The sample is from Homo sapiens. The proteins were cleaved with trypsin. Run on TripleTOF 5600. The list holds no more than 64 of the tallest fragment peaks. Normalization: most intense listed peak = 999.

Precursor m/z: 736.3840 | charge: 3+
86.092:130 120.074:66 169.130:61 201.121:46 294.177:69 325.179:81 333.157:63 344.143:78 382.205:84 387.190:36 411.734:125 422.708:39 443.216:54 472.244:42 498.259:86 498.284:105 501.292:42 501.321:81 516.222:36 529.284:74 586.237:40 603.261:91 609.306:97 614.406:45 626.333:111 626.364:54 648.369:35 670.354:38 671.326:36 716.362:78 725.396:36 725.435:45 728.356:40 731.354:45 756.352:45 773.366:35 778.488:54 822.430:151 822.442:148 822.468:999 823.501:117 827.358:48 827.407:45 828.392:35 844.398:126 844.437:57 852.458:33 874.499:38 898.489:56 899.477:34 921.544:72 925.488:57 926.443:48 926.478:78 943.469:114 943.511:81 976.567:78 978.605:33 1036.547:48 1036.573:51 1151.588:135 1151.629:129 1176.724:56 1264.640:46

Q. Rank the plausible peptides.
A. LSC[+57.0215]QNLGAVLDDVPVQGFFK 99%

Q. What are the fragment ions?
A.
- y2, 294.177
- y5, 626.333
- y6, 725.396
- y7, 822.442
- y7^2, 411.734
- y9, 1036.547
- y10, 1151.588
- y11, 1264.640
- b2, 201.121
- b5, 603.261
- b7, 773.366
- b8, 844.398
- b9, 943.469
- y5-NH3, 609.306
- b5-NH3, 586.237
- b8-NH3, 827.358
- b9-NH3, 926.443
- a3, 333.157
- int(LDD), 344.143
- int(VLDD), 443.216
- int(C[+57.0215]QNL), 516.222

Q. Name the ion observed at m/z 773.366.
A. The peak at m/z 773.366 is the ion b7, which here means the first 7 residues (LSCQNLG), charge 1+.

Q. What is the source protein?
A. Protein RRP5 homolog (PDCD11, Q14690), residues 359 to 378.